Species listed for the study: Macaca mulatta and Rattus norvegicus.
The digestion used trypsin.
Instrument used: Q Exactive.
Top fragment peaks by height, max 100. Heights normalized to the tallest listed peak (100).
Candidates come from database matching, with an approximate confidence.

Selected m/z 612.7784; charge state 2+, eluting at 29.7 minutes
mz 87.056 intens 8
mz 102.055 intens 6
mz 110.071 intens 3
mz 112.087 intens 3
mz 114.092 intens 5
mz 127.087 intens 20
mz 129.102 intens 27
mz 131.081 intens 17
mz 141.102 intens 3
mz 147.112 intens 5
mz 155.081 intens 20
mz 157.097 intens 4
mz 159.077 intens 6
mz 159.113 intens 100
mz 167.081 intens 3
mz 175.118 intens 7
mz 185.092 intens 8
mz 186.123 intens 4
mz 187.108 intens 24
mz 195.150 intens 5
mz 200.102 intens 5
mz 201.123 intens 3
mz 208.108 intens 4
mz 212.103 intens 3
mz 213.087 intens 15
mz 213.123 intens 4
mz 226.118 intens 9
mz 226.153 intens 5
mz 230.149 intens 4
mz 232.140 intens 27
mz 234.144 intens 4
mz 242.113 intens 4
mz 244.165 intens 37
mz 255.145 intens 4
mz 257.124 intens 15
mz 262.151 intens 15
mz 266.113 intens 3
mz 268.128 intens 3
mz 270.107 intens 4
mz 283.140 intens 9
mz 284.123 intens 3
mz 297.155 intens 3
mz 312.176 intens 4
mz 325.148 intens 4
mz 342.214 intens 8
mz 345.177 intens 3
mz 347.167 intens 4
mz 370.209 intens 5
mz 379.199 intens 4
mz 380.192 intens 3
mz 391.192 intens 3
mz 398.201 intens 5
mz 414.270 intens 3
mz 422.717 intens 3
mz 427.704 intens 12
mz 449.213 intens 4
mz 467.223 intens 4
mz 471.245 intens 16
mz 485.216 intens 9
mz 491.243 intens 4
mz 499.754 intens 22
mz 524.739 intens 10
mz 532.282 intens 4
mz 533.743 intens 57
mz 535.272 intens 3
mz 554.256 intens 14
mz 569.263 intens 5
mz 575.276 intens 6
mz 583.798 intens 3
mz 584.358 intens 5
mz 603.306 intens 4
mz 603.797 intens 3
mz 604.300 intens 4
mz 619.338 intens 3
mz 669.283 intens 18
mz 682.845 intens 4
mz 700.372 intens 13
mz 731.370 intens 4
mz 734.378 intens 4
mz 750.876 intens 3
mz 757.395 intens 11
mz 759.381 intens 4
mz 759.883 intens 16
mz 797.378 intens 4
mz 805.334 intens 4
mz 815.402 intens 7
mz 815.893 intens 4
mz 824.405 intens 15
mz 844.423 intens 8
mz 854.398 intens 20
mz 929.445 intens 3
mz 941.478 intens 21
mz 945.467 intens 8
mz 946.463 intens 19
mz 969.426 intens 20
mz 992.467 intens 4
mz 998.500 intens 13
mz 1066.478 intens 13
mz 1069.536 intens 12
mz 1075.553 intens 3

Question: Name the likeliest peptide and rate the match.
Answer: SAPN(+0.98)GKDYESR
Estimated probability: 99%

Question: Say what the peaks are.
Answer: 102.055: imm E | 112.087: imm R-NH3 | 131.081: a2 | 159.077: b2 | 175.118: y1 | 262.151: y2 | 270.107: int. PN(+0.98)G | 284.123: int. APN(+0.98) | 391.192: y3 | 398.201: int. PN(+0.98)GK | 427.704: y7 2+ | 485.216: y8 2+ | 524.739: y9-H2O 2+ | 533.743: y9 2+ | 554.256: y4 | 569.263: y10 2+ | 669.283: y5 | 797.378: y6 | 854.398: y7 | 969.426: y8 | 1066.478: y9

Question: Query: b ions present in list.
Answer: b2.